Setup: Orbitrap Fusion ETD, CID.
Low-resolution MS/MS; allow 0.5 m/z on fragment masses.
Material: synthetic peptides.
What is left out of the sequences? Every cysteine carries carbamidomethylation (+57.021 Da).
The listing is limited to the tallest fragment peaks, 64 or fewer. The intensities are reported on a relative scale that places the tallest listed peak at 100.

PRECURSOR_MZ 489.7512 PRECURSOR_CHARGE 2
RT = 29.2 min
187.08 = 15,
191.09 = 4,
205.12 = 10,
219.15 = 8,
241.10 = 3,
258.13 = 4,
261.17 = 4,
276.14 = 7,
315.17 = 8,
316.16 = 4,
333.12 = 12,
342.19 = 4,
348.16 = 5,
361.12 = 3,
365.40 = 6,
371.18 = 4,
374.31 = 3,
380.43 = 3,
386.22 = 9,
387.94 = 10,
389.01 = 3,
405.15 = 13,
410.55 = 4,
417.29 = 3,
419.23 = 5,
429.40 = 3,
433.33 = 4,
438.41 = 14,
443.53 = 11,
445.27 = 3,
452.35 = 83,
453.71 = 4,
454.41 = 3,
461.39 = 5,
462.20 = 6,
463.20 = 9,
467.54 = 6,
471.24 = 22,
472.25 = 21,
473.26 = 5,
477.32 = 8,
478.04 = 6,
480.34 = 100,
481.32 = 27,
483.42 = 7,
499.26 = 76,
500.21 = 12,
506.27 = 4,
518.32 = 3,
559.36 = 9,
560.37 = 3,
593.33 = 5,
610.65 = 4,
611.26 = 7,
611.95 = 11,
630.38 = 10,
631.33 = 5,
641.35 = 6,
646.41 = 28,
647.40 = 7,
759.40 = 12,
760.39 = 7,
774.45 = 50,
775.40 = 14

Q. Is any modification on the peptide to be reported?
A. No.

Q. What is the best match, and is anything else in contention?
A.
1) KADAIFQEG (very strong)

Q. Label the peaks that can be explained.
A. y4 = 480.34 | b8++ = 452.35 | b5 = 499.26 | b7 = 774.45 | b6 = 646.41 | y2-H2O = 187.08 | b7 13C = 775.40 | b5 13C = 500.21 | y3 = 333.12 | b7++ = 387.94 | y2 = 205.12 | y4-NH3 = 463.20 | b4 = 386.22 | b3 = 315.17 | y4-H2O = 462.20 | y5 = 593.33

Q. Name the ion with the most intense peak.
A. m/z: 480.34 | Ion: y4 | Description: the last 4 residues (FQEG), charge 1+

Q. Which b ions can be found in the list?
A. b3, b4, b5, b6, b7 and b8.

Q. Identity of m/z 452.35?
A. That peak, m/z 452.35, is b8++: the first 8 residues (KADAIFQE), charge 2+.

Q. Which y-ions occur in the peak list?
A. y2, y3, y4 and y5.